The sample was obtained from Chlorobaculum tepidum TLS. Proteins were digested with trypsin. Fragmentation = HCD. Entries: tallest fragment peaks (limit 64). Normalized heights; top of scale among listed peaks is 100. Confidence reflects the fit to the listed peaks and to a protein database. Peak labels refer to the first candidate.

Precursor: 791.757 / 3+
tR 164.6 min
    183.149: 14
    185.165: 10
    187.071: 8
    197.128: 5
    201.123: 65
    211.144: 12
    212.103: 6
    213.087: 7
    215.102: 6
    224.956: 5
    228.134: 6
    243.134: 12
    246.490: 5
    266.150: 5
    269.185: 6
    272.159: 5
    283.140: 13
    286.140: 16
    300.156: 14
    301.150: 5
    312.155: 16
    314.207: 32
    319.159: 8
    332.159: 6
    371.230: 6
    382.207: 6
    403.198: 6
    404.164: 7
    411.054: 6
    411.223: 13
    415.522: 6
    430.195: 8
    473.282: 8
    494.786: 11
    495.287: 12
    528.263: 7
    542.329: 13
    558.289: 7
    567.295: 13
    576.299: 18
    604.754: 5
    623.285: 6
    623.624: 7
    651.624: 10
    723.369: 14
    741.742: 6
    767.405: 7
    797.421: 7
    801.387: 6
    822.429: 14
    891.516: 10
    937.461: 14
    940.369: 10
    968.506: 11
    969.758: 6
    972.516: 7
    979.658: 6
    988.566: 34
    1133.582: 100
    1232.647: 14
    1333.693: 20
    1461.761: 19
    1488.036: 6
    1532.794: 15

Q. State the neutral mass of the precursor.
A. The value is 2372.249 Da, the product of (m/z − 1.00728) and 3.

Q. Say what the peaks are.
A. 1133.582 -> y10, 201.123 -> b2, 314.207 -> b3, 1333.693 -> y12, 1461.761 -> y14, 576.299 -> y5, 286.140 -> internal VGE, 312.155 -> internal PVD, 1532.794 -> y15, 300.156 -> internal GEL, 937.461 -> y8, 723.369 -> y6, 1232.647 -> y11, 822.429 -> y7, 567.295 -> y10(2+), 411.223 -> internal VPVD, 243.134 -> internal EL, 187.071 -> internal GE, 430.195 -> y4-H2O, 319.159 -> y3, 558.289 -> y5-H2O, 215.102 -> internal VD, 301.150 -> y3-H2O, 272.159 -> internal ATV, 197.128 -> internal VP

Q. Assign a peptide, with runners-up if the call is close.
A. SLIVGELEAGATVPVDVFKEGDK
Match confidence: near certain, 99%
Close rivals: nothing close

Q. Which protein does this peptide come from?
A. Large ribosomal subunit protein uL3 (rplC, Q8KAH2), residues 85 to 107.